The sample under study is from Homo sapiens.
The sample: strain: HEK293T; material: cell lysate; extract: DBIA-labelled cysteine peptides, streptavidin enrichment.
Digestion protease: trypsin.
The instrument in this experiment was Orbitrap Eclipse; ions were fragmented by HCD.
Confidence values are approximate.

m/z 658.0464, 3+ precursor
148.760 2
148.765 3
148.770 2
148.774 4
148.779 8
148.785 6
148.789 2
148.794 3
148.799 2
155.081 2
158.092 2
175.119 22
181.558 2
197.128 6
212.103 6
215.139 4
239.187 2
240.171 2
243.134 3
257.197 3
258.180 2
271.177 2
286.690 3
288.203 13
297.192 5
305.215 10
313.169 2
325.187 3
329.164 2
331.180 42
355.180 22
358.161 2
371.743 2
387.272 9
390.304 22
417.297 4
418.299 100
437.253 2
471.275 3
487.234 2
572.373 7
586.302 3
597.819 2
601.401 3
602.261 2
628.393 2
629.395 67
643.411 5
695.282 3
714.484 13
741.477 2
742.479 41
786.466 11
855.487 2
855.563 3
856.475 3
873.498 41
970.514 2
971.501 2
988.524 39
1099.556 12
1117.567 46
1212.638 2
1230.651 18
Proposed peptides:
- [TMTpro]-LPQVAMATGQVLFHR, very likely, 90%
Formula: C83[13C]7H147N23[15N]2O22S
Bonds covered: 5 of 14
Protein match: Cyclin-L1 (CCNL1, Q9UK58)
Protein positions: 99-113
Organism: Homo sapiens
Precursor neutral mass: 1971.117 Da
Stretches of unproven order: P2-Q3, A5-T8, G9-H14
Matched peaks:
mz,ion
175.119,y1
856.475,y7
1230.651,y11
418.299,b1
643.411,b3
742.479,b4
158.092,y1-NH3
1212.638,y11-H2O
390.304,a1
714.484,a4
325.187,int PQV
305.215,tag ion